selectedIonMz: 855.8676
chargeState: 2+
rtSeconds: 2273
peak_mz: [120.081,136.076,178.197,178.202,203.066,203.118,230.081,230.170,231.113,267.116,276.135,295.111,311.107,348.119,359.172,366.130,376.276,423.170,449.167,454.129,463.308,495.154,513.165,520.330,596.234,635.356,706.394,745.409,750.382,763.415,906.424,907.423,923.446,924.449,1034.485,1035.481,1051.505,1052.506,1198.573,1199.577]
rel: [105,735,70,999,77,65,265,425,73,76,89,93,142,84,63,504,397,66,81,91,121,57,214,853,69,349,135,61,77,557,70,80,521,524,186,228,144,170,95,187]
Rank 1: SDYM[Oxidation]FQC[Carbamidomethyl]GADGSK[TMT6plex] (confidence 99%)
Modified residues: oxidation on M4, carbamidomethylation on C7 and a TMT 6/10/11-plex tag on K13
Molecular formula: C68[13C]4H108N17[15N]O26S2
Calculated mass: 1709.7228 Da
Explained intensity: 79%
Cleavages seen: 11 of 12
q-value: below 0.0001
Residues whose order the peaks leave open: S1-D2
Ions assigned: 120.081 imm. F | 136.076 imm. Y | 203.066 b2 | 230.170 tag ion | 267.116 internal M[Oxidation]F-CO | 276.135 internal FQ | 295.111 internal M[Oxidation]F | 311.107 internal YM[Oxidation] | 348.119 b3-H2O | 366.130 b3 | 376.276 y1 | 423.170 internal M[Oxidation]FQ | 449.167 b4-CH4SO | 463.308 y2 | 495.154 b4-H2O | 513.165 b4 | 520.330 y3 | 596.234 b5-CH4SO | 635.356 y4 | 706.394 y5 | 745.409 y6-H2O | 763.415 y6 | 906.424 y7-NH3 | 907.423 y7-NH3 isotope | 923.446 y7 | 924.449 y7 isotope | 1034.485 y8-NH3 | 1035.481 y8-NH3 isotope | 1051.505 y8 | 1052.506 y8 isotope | 1198.573 y9

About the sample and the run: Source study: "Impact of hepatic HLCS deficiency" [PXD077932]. Species sampled: Mus musculus. Experimental condition: run type: fraction series; material: liver; genotype: Hlcs floxed; time: 24 h fasted; tmt mix: eGFP-injected control and iCre-injected Hlcs liver knockout; fraction: 12. The proteins had been digested by trypsin. Acquired on Orbitrap Fusion Lumos with HCD.